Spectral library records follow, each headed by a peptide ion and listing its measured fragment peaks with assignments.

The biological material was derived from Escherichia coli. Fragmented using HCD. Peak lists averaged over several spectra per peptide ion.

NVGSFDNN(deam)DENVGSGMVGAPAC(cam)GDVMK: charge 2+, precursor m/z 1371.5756
214.118 | 7 <b2>
271.139 | 2 <b3>
278.153 | 5 <y2>
329.126 | 2 <int PAC(cam)>
340.161 | 3 <b4-H2O>
358.173 | 3 <b4>
377.222 | 4 <y3>
407.156 | 3 <int GSFD>
455.170 | 2
483.165 | 2
487.230 | 2 <b5-H2O>
492.247 | 2 <y4>
501.176 | 9 <int PAC(cam)GD>
516.208 | 2
549.270 | 9 <y5>
572.243 | 2
600.245 | 6 <int PAC(cam)GDV>
620.269 | 3 <b6>
657.369 | 3
687.258 | 2
709.301 | 14 <y6>
717.285 | 2 <b7-NH3>
731.284 | 4
734.320 | 2
751.254 | 2
780.338 | 4 <y7>
849.336 | 2 <b8>
860.373 | 2 <y8-NH3>
877.391 | 100 <y8>
948.430 | 13 <y9>
964.362 | 3 <b9>
983.493 | 5
1005.449 | 54 <y10>
1058.371 | 3
1075.396 | 3 <b10-H2O>
1076.384 | 4 <b10-NH3>
1094.408 | 2
1104.519 | 19 <y11>
1190.426 | 2 <b11-NH3>
1207.447 | 3 <b11>
1235.559 | 5 <y12>
1271.479 | 3
1272.471 | 3
1288.506 | 3 <b12-H2O>
1289.493 | 6 <b12-NH3>
1292.580 | 14 <y13>
1306.517 | 6 <b12>
1343.697 | 3
1379.613 | 9 <y14>
1418.621 | 2 <y15-H2O>
1436.634 | 42 <y15>
1535.703 | 10 <y16>
1649.749 | 7 <y17>
1760.771 | 2 <y18-H2O>
1778.784 | 5 <y18>
1848.752 | 2
1865.761 | 2 <b19>
1890.901 | 5
1893.835 | 6
2008.856 | 6 <y20>
2009.835 | 6 <y20 isotope>
2122.893 | 4 <y21>
2238.913 | 3
2325.138 | 2
Probability correct: 0.95

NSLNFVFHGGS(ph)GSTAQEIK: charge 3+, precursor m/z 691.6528
147.113 | 62 <y1>
156.077 | 26
157.061 | 52
173.129 | 45 <int SL-CO>
174.087 | 100 <a2>
175.119 | 17
183.113 | 16 <int SL-H2O>
184.072 | 27 <b2-H2O>
201.124 | 22 <int SL>
202.082 | 100 <b2>
226.119 | 21
227.103 | 11
228.135 | 28 <int LN>
229.118 | 12
229.154 | 26
234.124 | 29 <int NF-CO>
238.119 | 12
257.140 | 11 <int FH-CO>
258.109 | 16 <int QE>
260.197 | 59 <y2>
262.119 | 41 <int NF>
269.161 | 14
270.145 | 21
279.145 | 16
280.129 | 13
285.135 | 30 <int FH>
297.156 | 47 <b3-H2O>
298.140 | 24 <b3-NH3>
315.167 | 60 <b3>
325.151 | 10
361.187 | 39 <int NFV>
371.229 | 19 <y3-H2O>
375.203 | 19 <int LNF>
389.240 | 15 <y3>
439.194 | 17
517.298 | 18 <y4>
577.283 | 55 <y12-H3PO4++>
588.337 | 21 <y5>
626.272 | 30 <y12++>
633.347 | 12
650.818 | 36 <y13-H3PO4++>
689.383 | 17 <y6>
699.805 | 23 <y13++>
700.354 | 20 <y14-H3PO4++>
713.396 | 60
749.341 | 15 <y14++>
773.887 | 35 <y15-H3PO4++>
822.397 | 20
822.885 | 25
830.908 | 49 <y16-H3PO4++>
833.437 | 29 <y8>
871.389 | 10 <y16-NH3++>
879.894 | 22 <y16++>
887.452 | 25 <y17-H3PO4++>
902.457 | 10 <y9-H3PO4>
935.958 | 12
936.452 | 21
959.481 | 23 <b8>
998.489 | 14 <b9-H2O>
1016.502 | 87 <b9>
1114.479 | 28 <y11>
1153.560 | 35 <y12-H3PO4>
1251.537 | 14 <y12>
1300.630 | 26 <y13-H3PO4>
Probability correct: 0.90
Alternatives: NSLNFVFHGGSGS(ph)TAQEIK [0.10]